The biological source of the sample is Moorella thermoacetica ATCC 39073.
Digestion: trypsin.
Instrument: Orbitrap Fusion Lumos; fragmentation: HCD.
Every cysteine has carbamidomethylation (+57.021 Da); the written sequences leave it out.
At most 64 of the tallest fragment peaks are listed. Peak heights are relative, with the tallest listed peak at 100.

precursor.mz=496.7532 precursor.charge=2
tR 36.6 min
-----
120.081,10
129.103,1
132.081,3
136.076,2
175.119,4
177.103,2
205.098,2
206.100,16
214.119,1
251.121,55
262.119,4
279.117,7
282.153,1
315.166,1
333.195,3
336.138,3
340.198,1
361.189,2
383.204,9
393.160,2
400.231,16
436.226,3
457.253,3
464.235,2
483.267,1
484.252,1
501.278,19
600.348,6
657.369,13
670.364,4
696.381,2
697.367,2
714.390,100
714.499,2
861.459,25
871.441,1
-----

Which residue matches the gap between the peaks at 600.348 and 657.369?
Between the peaks lies a gap of 57.021, matching glycine (G), for which the residue mass is 57.021.

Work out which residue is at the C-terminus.
It is arginine (R).

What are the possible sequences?
MFGGVTPGAR (confident)

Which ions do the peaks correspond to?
{"120.081": "immonium F", "175.119": "y1", "177.103": "int FG-28", "205.098": "int FG", "214.119": "int GGV", "251.121": "a2", "262.119": "int FGG", "279.117": "b2", "315.166": "int GGVT", "336.138": "b3", "361.189": "int FGGV", "383.204": "y4-17", "393.160": "b4", "400.231": "y4", "483.267": "y5-18", "484.252": "y5-17", "501.278": "y5", "600.348": "y6", "657.369": "y7", "696.381": "y8-18", "697.367": "y8-17", "714.390": "y8", "861.459": "y9"}